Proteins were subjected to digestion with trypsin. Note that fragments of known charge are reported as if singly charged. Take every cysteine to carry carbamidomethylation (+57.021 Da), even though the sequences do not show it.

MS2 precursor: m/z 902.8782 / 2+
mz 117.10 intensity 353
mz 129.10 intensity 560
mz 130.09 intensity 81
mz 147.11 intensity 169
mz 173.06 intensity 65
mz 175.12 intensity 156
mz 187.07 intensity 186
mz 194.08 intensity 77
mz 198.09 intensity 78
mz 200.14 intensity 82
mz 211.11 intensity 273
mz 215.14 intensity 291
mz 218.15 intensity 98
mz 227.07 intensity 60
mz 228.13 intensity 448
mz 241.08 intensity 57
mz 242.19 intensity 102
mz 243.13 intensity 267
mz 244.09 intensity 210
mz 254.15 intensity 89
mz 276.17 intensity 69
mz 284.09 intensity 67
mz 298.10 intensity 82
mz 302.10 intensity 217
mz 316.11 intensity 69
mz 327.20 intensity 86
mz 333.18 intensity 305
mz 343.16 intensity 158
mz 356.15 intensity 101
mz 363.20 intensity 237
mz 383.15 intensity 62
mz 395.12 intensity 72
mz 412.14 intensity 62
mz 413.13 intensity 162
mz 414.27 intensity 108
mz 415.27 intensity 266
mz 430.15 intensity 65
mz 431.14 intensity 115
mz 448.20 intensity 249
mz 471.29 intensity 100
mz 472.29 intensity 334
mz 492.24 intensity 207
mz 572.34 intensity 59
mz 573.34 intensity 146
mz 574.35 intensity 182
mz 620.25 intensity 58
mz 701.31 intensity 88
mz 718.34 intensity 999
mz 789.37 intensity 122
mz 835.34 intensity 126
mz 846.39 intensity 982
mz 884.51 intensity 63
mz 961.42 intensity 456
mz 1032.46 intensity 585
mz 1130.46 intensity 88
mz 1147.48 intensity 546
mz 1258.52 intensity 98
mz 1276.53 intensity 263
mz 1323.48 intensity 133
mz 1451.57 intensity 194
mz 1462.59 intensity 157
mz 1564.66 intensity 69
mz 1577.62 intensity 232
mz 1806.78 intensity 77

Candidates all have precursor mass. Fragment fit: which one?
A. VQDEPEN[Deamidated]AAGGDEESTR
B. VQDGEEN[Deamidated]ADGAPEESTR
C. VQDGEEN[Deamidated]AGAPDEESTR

Candidate B, VQDGEEN[Deamidated]ADGAPEESTR.

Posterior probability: 99%
Peaks accounted for:
718.34: y6+
846.39: y8+
1032.46: y10+
1147.48: y11+
961.42: y9+
228.13: b2+
211.11: b2-NH3+
1276.53: y12+
363.20: y3+
1577.62: y15+
302.10: int DGE
244.09: int QD
492.24: y4+
187.07: int GE
343.16: b3+
1462.59: y14+
175.12: y1+
789.37: y7+
431.14: int DGEE
1258.52: y12-H2O+
1130.46: y11-NH3+
701.31: y6-NH3+
298.10: int GEE-H2O
200.14: a2+
276.17: y2+
316.11: int GEE
284.09: int DGE-H2O
173.06: int DG
383.15: b4-NH3+